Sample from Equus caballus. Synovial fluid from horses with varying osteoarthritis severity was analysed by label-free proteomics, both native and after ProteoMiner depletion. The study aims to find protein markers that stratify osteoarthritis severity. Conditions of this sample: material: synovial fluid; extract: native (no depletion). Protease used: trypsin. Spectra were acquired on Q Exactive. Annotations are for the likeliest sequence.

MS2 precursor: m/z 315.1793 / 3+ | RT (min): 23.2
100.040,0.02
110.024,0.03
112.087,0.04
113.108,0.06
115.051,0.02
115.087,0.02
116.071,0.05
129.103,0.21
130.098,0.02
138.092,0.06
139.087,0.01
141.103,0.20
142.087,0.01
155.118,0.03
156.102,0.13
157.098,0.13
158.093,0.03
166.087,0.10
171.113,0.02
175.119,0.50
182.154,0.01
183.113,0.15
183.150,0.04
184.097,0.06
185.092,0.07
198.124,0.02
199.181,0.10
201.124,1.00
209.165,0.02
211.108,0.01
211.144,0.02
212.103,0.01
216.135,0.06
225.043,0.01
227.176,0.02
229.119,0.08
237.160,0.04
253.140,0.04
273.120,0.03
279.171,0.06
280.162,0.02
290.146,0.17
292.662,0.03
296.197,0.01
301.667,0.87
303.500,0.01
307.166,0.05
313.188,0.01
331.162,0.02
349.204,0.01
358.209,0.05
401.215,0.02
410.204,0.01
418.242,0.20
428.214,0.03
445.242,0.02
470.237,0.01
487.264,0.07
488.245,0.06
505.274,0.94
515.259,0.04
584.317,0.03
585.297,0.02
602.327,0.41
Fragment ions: 201.124 (a(2)), 505.274 (y(4)), 301.667 (y(5) 2+), 175.119 (y(1)), 602.327 (y(5)), 418.242 (y(3)), 290.146 (y(2)), 157.098 (int PS-CO), 199.181 (int LL-CO), 229.119 (b(2)), 487.264 (y(4)-H2O), 185.092 (int PS), 216.135 (int SK), 488.245 (y(4)-NH3), 358.209 (y(6) 2+), 183.150 (int LP-CO), 253.140 (y(4) 2+), 112.087 (imm R-NH3), 292.662 (y(5)-H2O 2+), 273.120 (y(2)-NH3), 158.093 (y(1)-NH3), 428.214 (int PSKD), 584.317 (y(5)-H2O), 585.297 (y(5)-NH3), 211.144 (int LP), 401.215 (y(3)-NH3), 198.124 (int SK-H2O), 331.162 (int SKD), 227.176 (int LL), 349.204 (y(6)-H2O 2+), 211.108 (b(2)-H2O), 313.188 (int PSK)
Assignment: DLLPSKDR [high, 99%]
Molecular formula: C40H70N12O14 | Calculated mass: 942.5134 Da | Explained intensity: 77%